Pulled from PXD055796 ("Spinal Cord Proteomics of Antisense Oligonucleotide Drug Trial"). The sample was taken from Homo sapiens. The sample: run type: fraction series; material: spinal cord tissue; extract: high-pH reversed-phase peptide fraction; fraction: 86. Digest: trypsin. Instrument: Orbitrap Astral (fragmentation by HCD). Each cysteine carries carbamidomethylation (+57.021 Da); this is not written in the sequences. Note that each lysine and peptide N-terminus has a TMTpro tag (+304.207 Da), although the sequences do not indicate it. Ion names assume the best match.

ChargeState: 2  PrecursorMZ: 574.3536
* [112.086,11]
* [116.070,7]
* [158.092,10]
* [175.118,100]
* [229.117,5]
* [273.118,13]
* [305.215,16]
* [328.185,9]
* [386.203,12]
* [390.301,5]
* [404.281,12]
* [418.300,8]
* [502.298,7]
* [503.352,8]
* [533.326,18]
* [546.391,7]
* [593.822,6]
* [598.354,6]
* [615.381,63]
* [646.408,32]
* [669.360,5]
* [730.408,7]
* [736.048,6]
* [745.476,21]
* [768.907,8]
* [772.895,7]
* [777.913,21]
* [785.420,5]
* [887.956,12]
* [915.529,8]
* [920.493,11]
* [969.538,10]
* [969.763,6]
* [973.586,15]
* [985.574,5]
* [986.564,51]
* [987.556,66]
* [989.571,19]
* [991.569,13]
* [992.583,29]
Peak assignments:
y1 +R: 175.118
y4 +VLD: 502.298
y5 +L: 615.381
y6 +D: 730.408
b1 +I: 418.300
b2 +D: 533.326
b3 +L: 646.408
b4 +V: 745.476
b6 +LD: 973.586
y1-NH3: 158.092
y2-NH3: 273.118
y3-NH3: 386.203
y5-NH3: 598.354
a1: 390.301
internal DL: 229.117
internal DLV: 328.185
R-NH3 immonium: 112.086
whole tag: 305.215
Matches: {"IDLVLDR": "98%"}
Share of listed intensity explained: 52% | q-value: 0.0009 | Cleavage: one end was not made by the enzyme